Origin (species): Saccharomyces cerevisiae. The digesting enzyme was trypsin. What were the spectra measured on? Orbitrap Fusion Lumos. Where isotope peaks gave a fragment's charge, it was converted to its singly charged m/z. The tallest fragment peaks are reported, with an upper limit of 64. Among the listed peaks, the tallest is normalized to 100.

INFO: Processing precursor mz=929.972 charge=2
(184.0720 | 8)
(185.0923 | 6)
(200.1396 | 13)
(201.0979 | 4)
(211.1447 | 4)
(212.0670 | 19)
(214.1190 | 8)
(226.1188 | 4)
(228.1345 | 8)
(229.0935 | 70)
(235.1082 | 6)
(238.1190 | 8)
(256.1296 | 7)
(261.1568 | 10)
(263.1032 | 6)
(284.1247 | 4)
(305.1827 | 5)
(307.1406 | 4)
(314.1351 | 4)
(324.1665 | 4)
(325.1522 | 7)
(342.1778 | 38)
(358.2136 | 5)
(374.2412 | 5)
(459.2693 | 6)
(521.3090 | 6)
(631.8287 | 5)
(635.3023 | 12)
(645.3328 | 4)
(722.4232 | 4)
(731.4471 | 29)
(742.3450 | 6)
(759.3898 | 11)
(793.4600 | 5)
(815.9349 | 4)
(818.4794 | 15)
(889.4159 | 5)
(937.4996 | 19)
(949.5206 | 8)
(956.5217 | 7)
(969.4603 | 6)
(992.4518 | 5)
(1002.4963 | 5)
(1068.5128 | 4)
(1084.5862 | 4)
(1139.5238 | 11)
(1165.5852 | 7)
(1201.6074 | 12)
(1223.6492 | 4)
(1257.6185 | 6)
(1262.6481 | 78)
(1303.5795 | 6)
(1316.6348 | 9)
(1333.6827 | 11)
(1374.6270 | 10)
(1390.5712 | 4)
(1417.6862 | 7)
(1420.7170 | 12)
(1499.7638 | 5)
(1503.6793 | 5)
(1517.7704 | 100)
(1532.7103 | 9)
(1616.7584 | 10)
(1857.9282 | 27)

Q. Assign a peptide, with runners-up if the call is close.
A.
  NNLPSAPSEMSPLFLNK - confident

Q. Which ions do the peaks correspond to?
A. {"internal PS": 185.0923, "internal NL-CO": 200.1396, "a2": 201.0979, "internal LP": 211.1447, "b2-NH3": 212.0670, "internal NL": 228.1345, "b2": 229.0935, "internal PSA-H2O": 238.1190, "internal PSA": 256.1296, "y2": 261.1568, "internal PSE": 314.1351, "b3-H2O": 324.1665, "b3-NH3": 325.1522, "b3": 342.1778, "internal PLF": 358.2136, "y3": 374.2412, "y4": 521.3090, "y11++": 631.8287, "y6": 731.4471, "y14++": 759.3898, "y15++": 815.9349, "y7": 818.4794, "y8": 949.5206, "y10": 1165.5852, "y11": 1262.6481, "y12": 1333.6827, "y13": 1420.7170, "y14-H2O": 1499.7638, "y14": 1517.7704}

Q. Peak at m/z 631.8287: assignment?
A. Peak at m/z 631.8287, assigned y11++: the last 11 residues (PSEMSPLFLNK), charge 2+.

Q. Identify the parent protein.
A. Inositol hexakisphosphate and diphosphoinositol-pentakisphosphate kinase (VIP1, Q06685), residues 21 to 37.

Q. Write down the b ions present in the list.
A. b2 and b3.

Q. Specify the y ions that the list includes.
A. y2, y3, y4, y6, y7, y8, y10, y11, y12, y13, y14 and y15.